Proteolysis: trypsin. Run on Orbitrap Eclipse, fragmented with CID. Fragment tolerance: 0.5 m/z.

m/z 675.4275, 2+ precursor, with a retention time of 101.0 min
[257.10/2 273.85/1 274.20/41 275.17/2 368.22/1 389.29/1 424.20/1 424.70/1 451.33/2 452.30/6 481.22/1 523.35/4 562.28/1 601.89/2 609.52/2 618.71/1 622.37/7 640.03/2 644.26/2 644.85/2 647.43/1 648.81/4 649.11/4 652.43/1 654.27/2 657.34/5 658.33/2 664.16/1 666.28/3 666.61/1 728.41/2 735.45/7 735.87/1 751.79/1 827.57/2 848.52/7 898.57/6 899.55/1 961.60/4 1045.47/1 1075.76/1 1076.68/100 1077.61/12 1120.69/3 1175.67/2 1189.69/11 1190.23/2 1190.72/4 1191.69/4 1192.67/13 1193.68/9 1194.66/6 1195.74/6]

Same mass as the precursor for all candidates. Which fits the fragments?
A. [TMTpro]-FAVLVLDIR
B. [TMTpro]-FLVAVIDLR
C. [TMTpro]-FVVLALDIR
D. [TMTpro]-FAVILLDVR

Answer: D
Tally of matched b and y ions: 8 for A, 5 for B, 3 for C and 13 for D.

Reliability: 99%
Interpreted peaks:
- 257.10: y(2)-NH3
- 274.20: y(2)
- 452.30: b(1)
- 523.35: b(2)
- 622.37: b(3)
- 728.41: y(6)
- 735.45: b(4)
- 827.57: y(7)
- 848.52: b(5)
- 898.57: y(8)
- 899.55: y(8) M+1
- 961.60: b(6)
- 1076.68: b(7)
- 1077.61: b(7) M+1
- 1175.67: b(8)